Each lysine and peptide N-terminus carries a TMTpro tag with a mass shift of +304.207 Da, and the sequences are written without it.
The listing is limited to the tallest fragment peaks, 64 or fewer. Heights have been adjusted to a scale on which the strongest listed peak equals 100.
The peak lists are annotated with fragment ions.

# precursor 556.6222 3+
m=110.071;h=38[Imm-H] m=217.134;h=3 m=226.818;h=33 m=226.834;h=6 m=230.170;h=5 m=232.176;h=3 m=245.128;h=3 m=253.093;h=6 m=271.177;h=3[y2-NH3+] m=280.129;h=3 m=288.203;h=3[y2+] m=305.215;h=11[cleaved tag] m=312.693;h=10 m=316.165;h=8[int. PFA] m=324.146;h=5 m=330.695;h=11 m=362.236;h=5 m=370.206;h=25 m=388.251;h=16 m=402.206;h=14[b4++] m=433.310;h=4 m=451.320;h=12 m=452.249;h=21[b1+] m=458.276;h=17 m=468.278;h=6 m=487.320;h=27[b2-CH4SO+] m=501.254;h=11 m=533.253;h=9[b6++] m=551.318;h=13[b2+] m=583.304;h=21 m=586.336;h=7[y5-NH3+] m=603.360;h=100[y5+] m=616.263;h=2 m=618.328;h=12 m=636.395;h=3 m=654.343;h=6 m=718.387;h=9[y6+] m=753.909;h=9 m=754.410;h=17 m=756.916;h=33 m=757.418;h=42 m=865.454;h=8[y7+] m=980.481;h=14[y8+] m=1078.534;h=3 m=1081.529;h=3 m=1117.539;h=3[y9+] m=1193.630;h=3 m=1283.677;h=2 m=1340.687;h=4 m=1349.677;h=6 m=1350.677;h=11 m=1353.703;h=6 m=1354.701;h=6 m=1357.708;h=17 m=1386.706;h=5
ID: M[+15.9949]VHDFDPFALR
Chance of being right: 99%
Modifications: oxidation on M1 | Mass error: -0.9 ppm | Bond coverage: 7 of 10 | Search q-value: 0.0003 | Protein: Phosphatidylglycerol--prolipoprotein diacylglyceryl transferase (lgt, P60967) | Residues: 1-11 | Species: Bdellovibrio bacteriovorus

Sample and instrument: In terms of species, the sample is from Bdellovibrio bacteriovorus HD100. Experimental condition: strain: HD100 and K-12 MG1655; material: cell pellet; genotype: wild type; medium: Ca/HEPES buffer. Cleavage enzyme: trypsin. Acquisition was done on Orbitrap Fusion Lumos.